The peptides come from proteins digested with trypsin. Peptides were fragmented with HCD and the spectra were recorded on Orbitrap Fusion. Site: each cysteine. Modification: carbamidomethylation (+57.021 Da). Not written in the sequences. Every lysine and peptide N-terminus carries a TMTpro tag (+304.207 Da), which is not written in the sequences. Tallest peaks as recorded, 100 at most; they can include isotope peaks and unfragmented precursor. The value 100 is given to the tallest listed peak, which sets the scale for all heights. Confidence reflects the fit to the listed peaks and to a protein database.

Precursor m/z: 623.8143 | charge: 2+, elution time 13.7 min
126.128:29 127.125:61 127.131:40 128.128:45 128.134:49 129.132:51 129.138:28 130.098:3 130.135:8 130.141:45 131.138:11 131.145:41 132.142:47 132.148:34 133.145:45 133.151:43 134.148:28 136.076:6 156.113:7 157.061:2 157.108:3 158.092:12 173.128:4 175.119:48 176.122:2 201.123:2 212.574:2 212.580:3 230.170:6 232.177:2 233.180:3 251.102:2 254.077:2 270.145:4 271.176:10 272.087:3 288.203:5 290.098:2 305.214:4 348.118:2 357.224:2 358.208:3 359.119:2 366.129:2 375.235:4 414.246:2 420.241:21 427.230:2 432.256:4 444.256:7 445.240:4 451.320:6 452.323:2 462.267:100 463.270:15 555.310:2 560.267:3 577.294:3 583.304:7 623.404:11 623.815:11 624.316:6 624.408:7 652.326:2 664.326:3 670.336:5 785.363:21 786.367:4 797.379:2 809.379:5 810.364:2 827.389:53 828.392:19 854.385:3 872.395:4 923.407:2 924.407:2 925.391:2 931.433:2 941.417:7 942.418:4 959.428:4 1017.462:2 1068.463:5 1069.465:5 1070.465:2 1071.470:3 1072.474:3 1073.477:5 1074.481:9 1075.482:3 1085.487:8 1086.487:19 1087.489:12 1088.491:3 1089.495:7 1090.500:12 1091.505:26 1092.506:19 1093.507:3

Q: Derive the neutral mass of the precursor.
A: Taking the proton mass 1.00728 off the m/z and then multiplying by 2 gives 1245.614 Da.

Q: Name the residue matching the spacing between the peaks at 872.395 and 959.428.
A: The residue mass of serine (S) is 87.032, which matches the gap of 87.033.

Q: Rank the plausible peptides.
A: DYSDSSLR
Assignment confidence: 99%

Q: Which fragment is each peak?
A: 126.128 [reporter] | 127.125 [reporter] | 127.131 [reporter] | 128.128 [reporter] | 128.134 [reporter] | 129.132 [reporter] | 129.138 [reporter] | 130.135 [reporter] | 130.141 [reporter] | 131.138 [reporter] | 131.145 [reporter] | 132.142 [reporter] | 132.148 [reporter] | 133.145 [reporter] | 133.151 [reporter] | 134.148 [reporter] | 136.076 [imm(Y)] | 157.108 [y1-H2O] | 158.092 [y1-NH3] | 173.128 [internal-SL-CO] | 175.119 [y1] | 176.122 [y1 iso1] | 201.123 [internal-SL] | 251.102 [internal-YS] | 271.176 [y2-NH3] | 272.087 [internal-SDS-H2O] | 288.203 [y2] | 290.098 [internal-SDS] | 305.214 [tag ion] | 348.118 [internal-YSD-H2O] | 357.224 [y3-H2O] | 358.208 [y3-NH3] | 366.129 [internal-YSD] | 375.235 [y3] | 420.241 [b1] | 444.256 [y4-H2O] | 445.240 [y4-NH3] | 462.267 [y4] | 463.270 [y4 iso1] | 555.310 [a2] | 560.267 [y5-NH3] | 577.294 [y5] | 583.304 [b2] | 623.815 [prec++] | 624.316 [prec++ iso1] | 652.326 [b3-H2O] | 664.326 [y6] | 670.336 [b3] | 785.363 [b4] | 786.367 [b4 iso1] | 809.379 [y7-H2O] | 810.364 [y7-NH3] | 827.389 [y7] | 828.392 [y7 iso1] | 854.385 [b5-H2O] | 872.395 [b5] | 931.433 [a6] | 941.417 [b6-H2O] | 942.418 [b6-H2O iso1] | 959.428 [b6]

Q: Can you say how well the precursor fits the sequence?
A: Theory gives m/z 623.8154; the error is then -1.7 ppm.

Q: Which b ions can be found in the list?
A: b1, b2, b3, b4, b5 and b6.